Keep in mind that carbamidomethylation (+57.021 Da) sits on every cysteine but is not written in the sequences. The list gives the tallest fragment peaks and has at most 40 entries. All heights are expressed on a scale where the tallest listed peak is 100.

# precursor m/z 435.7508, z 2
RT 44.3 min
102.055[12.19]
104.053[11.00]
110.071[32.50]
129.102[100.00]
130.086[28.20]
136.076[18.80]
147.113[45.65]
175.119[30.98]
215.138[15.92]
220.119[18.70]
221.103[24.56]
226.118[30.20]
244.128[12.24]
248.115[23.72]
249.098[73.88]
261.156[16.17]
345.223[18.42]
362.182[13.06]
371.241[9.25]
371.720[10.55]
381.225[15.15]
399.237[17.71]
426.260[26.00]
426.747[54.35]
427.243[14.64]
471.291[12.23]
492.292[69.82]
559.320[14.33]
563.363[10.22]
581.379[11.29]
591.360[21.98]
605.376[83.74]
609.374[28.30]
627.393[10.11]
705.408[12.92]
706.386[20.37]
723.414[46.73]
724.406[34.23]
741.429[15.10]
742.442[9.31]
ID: QHIFAVR
Conf.: 98%
Mods: none
Elemental formula: C40H63N13O9
Monoisotopic mass: 869.4872 Da
Explained intensity: 39%
Bond coverage: 5 of 6
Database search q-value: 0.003
Peaks accounted for:
y5 605.38
b2-NH3 249.10
y4 492.29
p-H2O++ 426.75
imm. H 110.07
y1 175.12
b2-H2O 248.12
y3 345.22
b3-NH3 362.18
y6++ 371.72
y6 742.44

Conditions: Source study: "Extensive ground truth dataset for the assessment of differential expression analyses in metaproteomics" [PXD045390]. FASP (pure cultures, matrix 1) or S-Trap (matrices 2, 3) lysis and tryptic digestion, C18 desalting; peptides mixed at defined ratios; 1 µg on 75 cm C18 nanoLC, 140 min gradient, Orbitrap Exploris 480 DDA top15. Digestion of the proteins employed trypsin. The mass spectrometer used was Orbitrap Exploris 480, with HCD as the fragmentation method.